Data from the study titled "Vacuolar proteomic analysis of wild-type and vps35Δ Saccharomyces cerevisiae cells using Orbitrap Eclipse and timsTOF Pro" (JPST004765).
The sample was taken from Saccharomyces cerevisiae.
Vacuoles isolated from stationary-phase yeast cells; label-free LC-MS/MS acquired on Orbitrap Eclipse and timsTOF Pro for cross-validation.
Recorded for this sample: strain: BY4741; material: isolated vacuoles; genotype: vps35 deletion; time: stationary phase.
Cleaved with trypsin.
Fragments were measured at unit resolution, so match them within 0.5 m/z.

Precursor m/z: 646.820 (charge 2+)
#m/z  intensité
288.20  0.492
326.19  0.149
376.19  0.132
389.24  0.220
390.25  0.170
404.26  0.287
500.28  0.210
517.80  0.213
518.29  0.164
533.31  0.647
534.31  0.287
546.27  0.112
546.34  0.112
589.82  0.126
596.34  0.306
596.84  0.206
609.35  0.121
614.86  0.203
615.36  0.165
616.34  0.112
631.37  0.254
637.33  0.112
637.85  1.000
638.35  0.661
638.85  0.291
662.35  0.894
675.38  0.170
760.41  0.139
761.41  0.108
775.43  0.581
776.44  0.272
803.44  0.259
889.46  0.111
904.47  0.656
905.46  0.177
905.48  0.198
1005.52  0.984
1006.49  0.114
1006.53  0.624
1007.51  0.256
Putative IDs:
  TK(+58.01)TELEETQR: 75%
Measured neutral mass: 1291.625 Da
Marked peaks: b2 at 288.20; b3 at 389.24; y3 at 404.26; b4-H2O at 500.28; b4 at 518.29; y4 at 533.31; y4 isotope at 534.31; y9(2+) at 596.34; b5 at 631.37; p-H2O(2+) at 637.85; y5 at 662.35; b6 at 760.41; y6 at 775.43; y6 isotope at 776.44; b7 at 889.46; y7 at 904.47; y7 isotope at 905.46; y8 at 1005.52; y8 isotope at 1006.49